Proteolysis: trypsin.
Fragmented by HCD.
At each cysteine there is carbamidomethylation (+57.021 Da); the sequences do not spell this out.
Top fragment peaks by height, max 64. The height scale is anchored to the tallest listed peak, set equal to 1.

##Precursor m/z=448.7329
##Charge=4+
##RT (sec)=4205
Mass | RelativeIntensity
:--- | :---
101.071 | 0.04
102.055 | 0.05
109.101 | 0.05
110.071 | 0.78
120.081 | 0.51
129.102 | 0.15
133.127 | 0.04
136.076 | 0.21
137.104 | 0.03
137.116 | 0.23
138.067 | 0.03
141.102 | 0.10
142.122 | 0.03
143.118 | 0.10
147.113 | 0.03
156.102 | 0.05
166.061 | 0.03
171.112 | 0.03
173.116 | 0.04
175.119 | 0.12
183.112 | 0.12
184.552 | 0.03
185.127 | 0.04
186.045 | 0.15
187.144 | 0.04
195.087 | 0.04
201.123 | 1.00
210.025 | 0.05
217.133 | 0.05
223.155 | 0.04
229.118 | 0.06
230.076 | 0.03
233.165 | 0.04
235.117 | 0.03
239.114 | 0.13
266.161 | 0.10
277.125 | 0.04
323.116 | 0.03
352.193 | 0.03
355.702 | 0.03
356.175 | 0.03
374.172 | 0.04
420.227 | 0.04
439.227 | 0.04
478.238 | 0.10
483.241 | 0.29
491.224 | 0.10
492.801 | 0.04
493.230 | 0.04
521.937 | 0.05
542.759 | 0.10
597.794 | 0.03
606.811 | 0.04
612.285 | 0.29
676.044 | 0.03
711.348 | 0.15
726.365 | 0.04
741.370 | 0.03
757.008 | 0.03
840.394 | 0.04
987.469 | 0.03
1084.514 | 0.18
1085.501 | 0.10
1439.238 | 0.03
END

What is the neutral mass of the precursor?
1790.902 Da. Working: subtract the proton mass 1.00728 from the m/z, then multiply by 4.

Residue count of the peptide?
Length: 15 residues.

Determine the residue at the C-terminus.
Arginine, written R.

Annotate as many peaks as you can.
175.119  y1 +R
483.241  y4 +GNH
612.285  y5 +E
711.348  y6 +V
356.175  y6^2
840.394  y7 +E
987.469  y8 +F
1084.514  y9 +P
542.759  y9^2
606.811  y10^2 +K
521.937  y13^3 +ITH
229.118  b2 +DI
201.123  a2
239.114  int(TH)
266.161  int(HK)
374.172  int(PFE)
102.055  immonium E
110.071  immonium H
120.081  immonium F

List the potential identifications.
DIITHKPFEVEGNHR (0.99)

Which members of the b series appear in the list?
b2.

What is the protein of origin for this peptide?
BCLAF1 and THRAP3 family member 3 (BCLAF3, A2AJT9), residues 628 to 642.

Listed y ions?
y1, y4, y5, y6, y7, y8, y9, y10 and y13.

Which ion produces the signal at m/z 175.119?
The peak at m/z 175.119 comes from y1, that is, the last residue (R), charge 1+.